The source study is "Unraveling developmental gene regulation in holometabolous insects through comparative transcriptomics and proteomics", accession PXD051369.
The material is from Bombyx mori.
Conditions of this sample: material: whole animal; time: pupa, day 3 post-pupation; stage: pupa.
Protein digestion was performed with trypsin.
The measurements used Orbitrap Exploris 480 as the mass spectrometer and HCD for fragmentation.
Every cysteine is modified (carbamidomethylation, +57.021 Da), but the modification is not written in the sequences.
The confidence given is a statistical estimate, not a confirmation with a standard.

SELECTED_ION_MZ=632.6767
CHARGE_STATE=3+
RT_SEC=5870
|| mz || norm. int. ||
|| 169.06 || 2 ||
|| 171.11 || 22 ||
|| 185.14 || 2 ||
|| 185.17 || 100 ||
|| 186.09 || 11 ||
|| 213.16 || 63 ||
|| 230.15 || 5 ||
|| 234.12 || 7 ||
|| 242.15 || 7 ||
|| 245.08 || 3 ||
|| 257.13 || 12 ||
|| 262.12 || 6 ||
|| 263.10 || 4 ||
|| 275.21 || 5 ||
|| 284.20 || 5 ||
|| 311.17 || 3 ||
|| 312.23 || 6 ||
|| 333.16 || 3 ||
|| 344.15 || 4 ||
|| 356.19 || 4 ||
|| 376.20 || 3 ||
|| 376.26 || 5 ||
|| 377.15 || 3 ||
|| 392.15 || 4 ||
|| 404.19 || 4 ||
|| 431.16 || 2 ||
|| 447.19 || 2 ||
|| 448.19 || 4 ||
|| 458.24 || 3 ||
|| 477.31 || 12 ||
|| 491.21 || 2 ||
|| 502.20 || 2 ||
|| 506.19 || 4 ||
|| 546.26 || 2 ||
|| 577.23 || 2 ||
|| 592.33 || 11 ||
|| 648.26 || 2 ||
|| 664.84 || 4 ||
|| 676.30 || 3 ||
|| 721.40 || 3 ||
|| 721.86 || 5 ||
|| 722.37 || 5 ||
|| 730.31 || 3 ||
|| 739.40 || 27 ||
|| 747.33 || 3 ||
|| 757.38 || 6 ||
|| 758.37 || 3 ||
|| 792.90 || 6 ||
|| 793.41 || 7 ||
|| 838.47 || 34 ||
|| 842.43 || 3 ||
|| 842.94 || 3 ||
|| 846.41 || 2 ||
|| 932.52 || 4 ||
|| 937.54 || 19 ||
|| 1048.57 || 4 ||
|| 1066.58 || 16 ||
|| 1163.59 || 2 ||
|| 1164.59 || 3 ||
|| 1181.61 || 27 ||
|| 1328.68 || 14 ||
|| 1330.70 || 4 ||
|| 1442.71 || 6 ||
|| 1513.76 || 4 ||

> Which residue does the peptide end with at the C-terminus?
K, lysine.

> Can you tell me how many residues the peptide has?
The peptide has 17 residues.

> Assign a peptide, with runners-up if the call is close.
1) VLVAANFDEVVFDTTKK (confidence 99%)

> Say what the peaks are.
275.21 = y2; 376.26 = y3; 477.31 = y4; 592.33 = y5; 739.40 = y6; 838.47 = y7; 937.54 = y8; 1066.58 = y9; 1181.61 = y10; 1328.68 = y11; 664.84 = y11++; 1442.71 = y12; 721.86 = y12++; 1513.76 = y13; 757.38 = y13++; 792.90 = y14++; 842.43 = y15++; 213.16 = b2; 312.23 = b3; 230.15 = y4-H2O++; 721.40 = y6-H2O; 722.37 = y6-NH3; 1048.57 = y9-H2O; 1164.59 = y10-NH3; 185.17 = a2; 171.11 = int. VA; 186.09 = int. AN; 234.12 = int. NF-CO; 242.15 = int. VAA; 245.08 = int. DE; 257.13 = int. AAN; 262.12 = int. NF; 263.10 = int. FD; 284.20 = int. LVA; 333.16 = int. ANF; 344.15 = int. DEV; 356.19 = int. VAAN; 377.15 = int. NFD; 392.15 = int. FDE; 404.19 = int. AANF; 448.19 = int. ANFD; 491.21 = int. FDEV; 506.19 = int. NFDE